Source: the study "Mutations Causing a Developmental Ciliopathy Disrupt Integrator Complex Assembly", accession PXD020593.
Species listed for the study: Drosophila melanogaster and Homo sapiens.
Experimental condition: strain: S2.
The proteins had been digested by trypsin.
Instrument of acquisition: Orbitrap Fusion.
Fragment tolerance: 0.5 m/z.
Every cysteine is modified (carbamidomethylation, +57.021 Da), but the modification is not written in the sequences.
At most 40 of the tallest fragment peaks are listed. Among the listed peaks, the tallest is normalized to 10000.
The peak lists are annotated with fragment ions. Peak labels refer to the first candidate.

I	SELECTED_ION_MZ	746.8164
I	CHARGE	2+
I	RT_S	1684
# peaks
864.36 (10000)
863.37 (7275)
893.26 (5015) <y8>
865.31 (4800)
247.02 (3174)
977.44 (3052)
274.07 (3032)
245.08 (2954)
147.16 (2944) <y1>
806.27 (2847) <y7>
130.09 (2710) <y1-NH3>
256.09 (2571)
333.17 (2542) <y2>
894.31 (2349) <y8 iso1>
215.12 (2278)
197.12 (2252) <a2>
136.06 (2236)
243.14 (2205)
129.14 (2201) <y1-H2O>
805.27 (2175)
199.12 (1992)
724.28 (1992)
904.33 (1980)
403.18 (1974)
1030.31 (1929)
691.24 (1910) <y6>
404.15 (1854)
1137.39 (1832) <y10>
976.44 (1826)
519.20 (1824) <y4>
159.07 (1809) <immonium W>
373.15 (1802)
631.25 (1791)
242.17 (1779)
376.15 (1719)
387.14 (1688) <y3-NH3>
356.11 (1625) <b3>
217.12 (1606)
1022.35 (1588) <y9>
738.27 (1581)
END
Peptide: (pyro)-QIMDESDTADAWK
Match confidence: firm
Next best: none
Modifications: cyclisation to pyroglutamate on the N-terminus | Theoretical neutral mass: 1491.6188 Da | Precursor mass error: -0.4 ppm | Intensity explained: 34% | Bonds covered: 8 of 12 | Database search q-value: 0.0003 | Source protein: Integrator complex subunit 10 (IntS10, Q9VZM7) | Position in protein: 206-218 | Organism: Drosophila melanogaster | Measured neutral mass: 1491.618 Da | Order not fixed by the main ion series: Q1-M3, T8-A9, D10-A11